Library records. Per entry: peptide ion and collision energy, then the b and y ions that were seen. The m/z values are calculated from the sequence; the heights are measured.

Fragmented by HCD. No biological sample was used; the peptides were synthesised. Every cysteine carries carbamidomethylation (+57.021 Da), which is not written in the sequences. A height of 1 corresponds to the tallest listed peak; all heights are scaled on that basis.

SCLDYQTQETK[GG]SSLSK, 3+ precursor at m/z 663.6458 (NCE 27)
147.113 0.06 y1+
234.145 0.18 y2+
248.070 0.94 b2+
347.229 0.06 y3+
361.154 0.11 b3+
382.219 0.02 y6++
432.743 0.06 y7++
434.261 0.10 y4+
476.181 0.13 b4+
497.264 0.03 y8++
521.293 0.25 y5+
561.293 0.03 y9++
611.817 0.18 y10++
639.244 0.07 b5+
675.847 0.16 y11++
757.378 0.35 y12++
763.431 0.17 y6+
767.303 0.06 b6+
814.892 0.60 y13++
864.479 0.31 y7+
868.351 0.02 b7+
871.434 1.00 y14++
878.396 0.04 b14++
951.449 0.04 y15++
993.521 0.40 y8+
1121.580 0.20 y9+
1125.452 0.02 b9+
1222.627 0.41 y10+
1350.686 0.05 y11+

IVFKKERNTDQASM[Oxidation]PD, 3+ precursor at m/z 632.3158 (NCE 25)
213.160 0.02 b2+
231.098 0.84 y2+
378.133 0.03 y3+
616.343 0.02 b10++
680.373 0.02 b11++
715.891 0.07 b12++
759.407 0.11 b13++
832.925 1.00 b14++
841.894 0.02 y14++

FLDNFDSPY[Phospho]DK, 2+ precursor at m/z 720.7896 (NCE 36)
147.113 0.06 y1+
261.160 0.15 b2+
262.140 0.06 y2+
376.187 0.09 b3+
490.230 0.03 b4+
505.169 0.12 y3+
602.222 1.00 y4+
637.298 0.03 b5+
689.254 0.63 y5+
804.281 0.22 y6+
951.350 0.10 y7+
1065.392 0.07 y8+
1180.419 0.15 y9+
1293.504 0.02 y10+

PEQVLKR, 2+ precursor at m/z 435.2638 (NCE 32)
175.119 0.46 y1+
227.103 0.48 b2+
303.214 0.11 y2+
322.216 0.04 y5++
355.161 0.27 b3+
386.737 0.07 y6++
416.298 0.27 y3+
454.230 0.07 b4+
515.366 0.38 y4+
567.314 0.02 b5+
643.425 1.00 y5+
772.468 0.83 y6+

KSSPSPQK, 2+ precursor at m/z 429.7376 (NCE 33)
147.113 0.58 y1+
275.171 0.11 y2+
372.224 1.00 y3+
459.256 0.25 y4+
487.251 0.31 b5+
556.309 0.64 y5+
643.341 0.53 y6+
712.362 0.17 b7+
730.373 0.94 y7+

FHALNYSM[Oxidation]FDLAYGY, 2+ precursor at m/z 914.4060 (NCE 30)
182.081 0.59 y1+
239.103 0.77 y2+
285.135 0.26 b2+
356.172 0.25 b3+
402.166 0.74 y3+
417.201 0.02 b7++
469.256 0.18 b4+
473.203 0.11 y4+
490.718 0.07 b8++
564.253 0.06 b9++
583.299 0.26 b5+
586.287 0.04 y5+
621.766 1.00 b10++
678.308 0.30 b11++
713.827 0.22 b12++
746.362 0.47 b6+
795.358 0.03 b13++
833.394 0.16 b7+
980.429 0.24 b8+
1127.498 0.13 b9+
1242.525 0.70 b10+
1355.609 0.40 b11+
1426.646 0.81 b12+
1589.709 0.06 b13+
1646.731 0.02 b14+

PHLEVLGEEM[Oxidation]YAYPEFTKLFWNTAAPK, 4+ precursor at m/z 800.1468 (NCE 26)
147.113 0.02 y1+
235.119 0.12 b2+
244.166 0.27 y2+
315.203 0.07 y3+
348.203 0.02 b3+
373.713 0.01 b7++
386.240 0.02 y4+
438.235 0.04 b8++
477.246 0.09 b4+
487.287 0.03 y5+
502.756 0.10 b9++
550.628 0.16 y14+++
576.274 0.28 b10++
576.314 0.18 b5+
588.332 0.01 y10++
601.330 0.05 y6+
604.982 0.07 y15+++
638.856 0.01 y11++
657.805 0.16 b11++
689.398 0.28 b6+
693.324 0.19 b12++
712.390 0.06 y12++
732.027 0.03 y18+++
746.420 0.09 b7+
774.856 0.04 b13++
776.912 0.05 y13++
787.410 0.11 y7+
825.438 1.00 y14++
875.462 0.19 b8+
906.970 0.51 y15++
934.478 0.11 y8+
942.488 0.32 y16++
1004.505 0.15 b9+
1024.020 0.26 y17++
1047.562 0.09 y9+
1097.537 0.07 y18++
1151.540 0.12 b10+
1162.059 0.02 y19++
1175.657 0.02 y10+
1276.705 0.02 y11+
1314.604 0.02 b11+
1385.641 0.04 b12+
1423.773 0.01 y12+
1548.704 0.02 b13+
1649.869 0.02 y14+

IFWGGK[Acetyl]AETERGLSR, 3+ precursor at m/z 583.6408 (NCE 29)
175.119 0.01 y1+
261.160 0.09 b2+
409.728 0.02 y7++
504.261 0.01 b4+
509.767 0.04 y9++
594.820 0.02 y10++
623.331 0.12 y11++
651.842 0.65 y12++
744.881 1.00 y13++
818.416 0.19 y14++

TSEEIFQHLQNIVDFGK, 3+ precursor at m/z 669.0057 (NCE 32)
147.113 0.28 y1+
189.087 0.68 b2+
204.134 0.44 y2+
318.130 0.12 b3+
351.203 1.00 y3+
447.172 0.23 b4+
466.230 0.39 y4+
560.256 0.04 b5+
565.298 0.32 y5+
585.817 0.38 y10++
649.846 0.06 y11++
664.318 0.04 b11++
678.382 0.11 y6+
723.380 0.52 y12++
779.922 0.32 y13++
792.425 0.20 y7+
908.965 0.30 y15++
920.484 0.18 y8+
952.481 0.17 y16++
1033.568 0.22 y9+
1170.627 0.19 y10+
1298.685 0.04 y11+
1445.754 0.03 y12+

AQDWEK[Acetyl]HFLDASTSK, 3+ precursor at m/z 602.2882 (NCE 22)
200.103 0.18 b2+
315.130 0.05 b3+
493.262 0.02 y5+
503.254 0.02 y9++
542.746 0.01 b8++
588.306 0.06 y10++
599.288 0.02 b9++
608.289 0.04 y6+
652.828 0.07 y11++
656.801 0.01 b10++
721.373 0.02 y7+
745.867 0.17 y12++
803.381 1.00 y13++
867.410 0.02 y14++
868.441 0.02 y8+
1005.500 0.01 y9+

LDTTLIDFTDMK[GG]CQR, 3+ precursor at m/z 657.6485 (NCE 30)
175.119 0.18 y1+
229.118 1.00 b2+
303.178 0.18 y2+
330.166 0.20 b3+
353.177 0.09 y4++
418.697 0.22 y5++
431.214 0.22 b4+
463.208 0.66 y3+
476.210 0.13 y6++
526.734 0.22 y7++
544.298 0.22 b5+
600.268 0.33 y8++
657.782 0.40 y9++
705.346 0.71 y4+
714.324 0.56 y10++
770.866 0.33 y11++
821.390 0.15 y12++
836.387 0.46 y5+
871.914 0.16 y13++
929.427 0.10 y14++
951.414 0.80 y6+
1052.461 0.77 y7+
1199.530 0.37 y8+
1314.557 0.74 y9+
1427.641 0.18 y10+
1540.725 0.04 y11+

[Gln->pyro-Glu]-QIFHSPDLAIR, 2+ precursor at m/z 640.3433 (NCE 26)
175.119 0.15 y1+
288.203 0.03 y2+
359.240 0.05 y3+
454.751 0.57 y8++
472.324 0.34 y4+
509.251 0.59 b4+
528.285 0.22 y9++
587.351 0.03 y5+
596.283 0.61 b5+
684.404 1.00 y6+
771.436 0.86 y7+
808.362 0.14 b7+
908.495 0.09 y8+
921.446 0.03 b8+
992.484 0.05 b9+
1105.568 0.04 b10+

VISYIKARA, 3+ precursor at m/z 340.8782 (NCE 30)
213.160 0.04 b2+
223.148 0.03 y4++
246.156 0.07 y2+
279.690 0.17 y5++
317.193 0.34 y3+
361.221 0.30 y6++
404.737 0.77 y7++
445.288 1.00 y4+
461.279 0.15 y8++
558.372 0.83 y5+
721.436 0.24 y6+
808.468 0.28 y7+